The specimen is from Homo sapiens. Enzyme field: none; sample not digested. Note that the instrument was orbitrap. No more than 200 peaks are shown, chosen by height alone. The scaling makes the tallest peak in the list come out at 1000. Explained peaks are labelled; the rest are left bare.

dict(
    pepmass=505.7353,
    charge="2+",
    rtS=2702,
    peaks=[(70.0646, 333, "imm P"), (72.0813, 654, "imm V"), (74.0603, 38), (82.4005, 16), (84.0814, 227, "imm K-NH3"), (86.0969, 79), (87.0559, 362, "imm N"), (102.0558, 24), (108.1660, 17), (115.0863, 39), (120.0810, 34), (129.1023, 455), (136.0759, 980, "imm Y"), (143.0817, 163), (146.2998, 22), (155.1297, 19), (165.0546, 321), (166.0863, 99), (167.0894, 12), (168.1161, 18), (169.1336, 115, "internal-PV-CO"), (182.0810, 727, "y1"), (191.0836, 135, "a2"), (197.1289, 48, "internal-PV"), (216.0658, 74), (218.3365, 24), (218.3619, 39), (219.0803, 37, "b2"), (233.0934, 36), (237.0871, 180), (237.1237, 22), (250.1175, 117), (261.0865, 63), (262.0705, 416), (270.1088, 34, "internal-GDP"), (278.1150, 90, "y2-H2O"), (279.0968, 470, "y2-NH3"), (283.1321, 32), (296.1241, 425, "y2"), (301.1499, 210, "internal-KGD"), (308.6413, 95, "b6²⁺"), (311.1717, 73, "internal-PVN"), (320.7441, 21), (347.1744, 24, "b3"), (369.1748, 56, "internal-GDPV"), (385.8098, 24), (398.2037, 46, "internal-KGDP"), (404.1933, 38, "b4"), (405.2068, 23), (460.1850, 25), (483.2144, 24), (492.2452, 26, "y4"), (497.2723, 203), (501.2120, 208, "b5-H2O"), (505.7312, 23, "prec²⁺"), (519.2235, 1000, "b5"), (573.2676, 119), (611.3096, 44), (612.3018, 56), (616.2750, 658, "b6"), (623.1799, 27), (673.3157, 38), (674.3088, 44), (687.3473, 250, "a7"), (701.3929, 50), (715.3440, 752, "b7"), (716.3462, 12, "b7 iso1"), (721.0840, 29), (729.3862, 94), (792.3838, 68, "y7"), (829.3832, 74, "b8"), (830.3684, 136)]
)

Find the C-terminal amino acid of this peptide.
Residue: tyrosine (Y).

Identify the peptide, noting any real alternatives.
SMKGDPVNY
P(correct): 99%

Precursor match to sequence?
Using the theoretical m/z of 505.7342, one obtains an error of +2.1 ppm.

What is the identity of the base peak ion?
The m/z 519.2235 peak is b5, meaning the first 5 residues (SMKGD), charge 1+.

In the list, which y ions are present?
y1, y2, y4 and y7.

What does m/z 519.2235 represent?
The annotation at m/z 519.2235 is b5, which stands for the first 5 residues (SMKGD), charge 1+.